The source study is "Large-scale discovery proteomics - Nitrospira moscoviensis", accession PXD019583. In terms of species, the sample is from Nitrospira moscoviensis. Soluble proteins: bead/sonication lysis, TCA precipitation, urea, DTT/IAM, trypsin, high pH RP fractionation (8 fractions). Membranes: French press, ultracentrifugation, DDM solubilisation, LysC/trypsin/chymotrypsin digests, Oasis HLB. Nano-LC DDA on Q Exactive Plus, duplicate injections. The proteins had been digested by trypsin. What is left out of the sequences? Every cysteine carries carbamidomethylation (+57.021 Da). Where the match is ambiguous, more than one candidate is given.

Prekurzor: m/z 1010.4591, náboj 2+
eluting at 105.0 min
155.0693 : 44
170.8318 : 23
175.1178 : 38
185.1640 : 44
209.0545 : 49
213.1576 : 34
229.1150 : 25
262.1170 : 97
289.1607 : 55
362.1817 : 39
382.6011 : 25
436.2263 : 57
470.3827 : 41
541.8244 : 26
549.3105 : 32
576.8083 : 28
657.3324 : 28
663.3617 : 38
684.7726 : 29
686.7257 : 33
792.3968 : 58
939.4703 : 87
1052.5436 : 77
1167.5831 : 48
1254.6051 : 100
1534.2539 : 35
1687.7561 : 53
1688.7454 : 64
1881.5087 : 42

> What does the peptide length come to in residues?
It has 20 residues.

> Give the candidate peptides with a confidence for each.
GGFAGGGDFSDIFENLFGGR, confident, 99%

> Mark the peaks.
- y1, 175.1178
- y3, 289.1607
- y4, 436.2263
- y5, 549.3105
- y6, 663.3617
- y7, 792.3968
- y8, 939.4703
- y9, 1052.5436
- y10, 1167.5831
- y11, 1254.6051
- y16, 1687.7561
- b3, 262.1170
- internal-DI, 229.1150
- y16 isotope, 1688.7454

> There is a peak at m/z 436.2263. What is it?
The ion y4 accounts for m/z 436.2263: the last 4 residues (FGGR), charge 1+.

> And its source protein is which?
Chaperone protein DnaJ (dnaJ, A0A0K2GHP4), residues 104 to 123.